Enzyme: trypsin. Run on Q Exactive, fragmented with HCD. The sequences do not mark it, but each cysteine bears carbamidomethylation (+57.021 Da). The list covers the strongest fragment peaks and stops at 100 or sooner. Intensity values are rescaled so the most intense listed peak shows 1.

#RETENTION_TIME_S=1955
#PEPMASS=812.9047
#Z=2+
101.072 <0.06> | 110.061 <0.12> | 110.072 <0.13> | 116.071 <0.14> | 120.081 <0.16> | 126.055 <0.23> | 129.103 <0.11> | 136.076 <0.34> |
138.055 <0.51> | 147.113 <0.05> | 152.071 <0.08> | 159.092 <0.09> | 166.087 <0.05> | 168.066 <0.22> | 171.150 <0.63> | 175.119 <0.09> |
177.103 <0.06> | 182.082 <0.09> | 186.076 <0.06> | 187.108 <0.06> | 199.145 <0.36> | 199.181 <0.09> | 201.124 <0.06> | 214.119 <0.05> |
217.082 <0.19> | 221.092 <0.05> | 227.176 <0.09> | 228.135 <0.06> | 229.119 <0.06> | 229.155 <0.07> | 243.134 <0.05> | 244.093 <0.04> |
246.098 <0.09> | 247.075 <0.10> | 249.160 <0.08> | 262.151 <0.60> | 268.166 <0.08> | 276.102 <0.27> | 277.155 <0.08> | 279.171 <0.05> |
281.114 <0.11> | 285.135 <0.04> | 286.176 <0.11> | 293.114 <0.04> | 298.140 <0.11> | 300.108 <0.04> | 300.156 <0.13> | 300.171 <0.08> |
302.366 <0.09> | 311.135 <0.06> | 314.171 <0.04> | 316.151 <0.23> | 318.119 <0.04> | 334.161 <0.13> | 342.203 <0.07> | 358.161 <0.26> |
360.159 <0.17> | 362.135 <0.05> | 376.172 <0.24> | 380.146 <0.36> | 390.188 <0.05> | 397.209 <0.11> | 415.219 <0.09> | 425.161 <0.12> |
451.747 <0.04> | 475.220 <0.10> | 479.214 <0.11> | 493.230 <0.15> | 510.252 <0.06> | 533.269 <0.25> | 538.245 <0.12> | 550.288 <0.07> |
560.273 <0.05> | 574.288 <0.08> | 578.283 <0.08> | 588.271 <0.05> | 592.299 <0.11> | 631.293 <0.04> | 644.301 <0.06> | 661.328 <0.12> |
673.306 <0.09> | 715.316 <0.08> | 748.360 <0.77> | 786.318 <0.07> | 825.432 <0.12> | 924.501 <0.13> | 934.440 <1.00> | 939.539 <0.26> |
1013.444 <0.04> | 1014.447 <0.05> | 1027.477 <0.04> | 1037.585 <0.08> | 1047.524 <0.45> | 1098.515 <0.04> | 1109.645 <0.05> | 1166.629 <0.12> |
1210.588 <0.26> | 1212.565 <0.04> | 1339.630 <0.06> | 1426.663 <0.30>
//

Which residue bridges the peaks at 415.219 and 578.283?
Between the peaks lies a gap of 163.064, matching tyrosine (Y), for which the residue mass is 163.063.

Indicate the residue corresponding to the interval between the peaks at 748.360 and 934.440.
Spacing 186.080 -> tryptophan (W), residue mass 186.079.

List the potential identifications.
{"VVSEYLWSQGVDSR": "secure"}

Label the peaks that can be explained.
934.440 y8
748.360 y7
171.150 a2
262.151 y2
1047.524 y9
380.146 int SEY
199.145 b2
136.076 immonium Y
1426.663 y12
1210.588 y10
533.269 y5
316.151 int VSE
217.082 int SE
493.230 int SEYL
661.328 y6
397.209 b4-18
479.214 int VSEY
286.176 b3
298.140 int VSE-18
415.219 b4
159.092 immonium W
175.119 y1
249.160 int YL-28
277.155 int YL
300.171 int LW
578.283 b5
268.166 b3-18
550.288 a5
187.108 int VS
1339.630 y11
644.301 y6-17
101.072 immonium Q
362.135 int SEY-18
560.273 b5-18
293.114 int EY

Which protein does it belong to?
LphA (DotK) (lphA, O53086), residues 139 to 152; it is shared, with other genes numbering 3.

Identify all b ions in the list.
b2, b3, b4 and b5.

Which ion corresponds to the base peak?
The annotation at m/z 934.440 is y8, which stands for the last 8 residues (WSQGVDSR), charge 1+.

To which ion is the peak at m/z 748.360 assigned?
The peak at m/z 748.360 belongs to y7, i.e. the last 7 residues (SQGVDSR), charge 1+.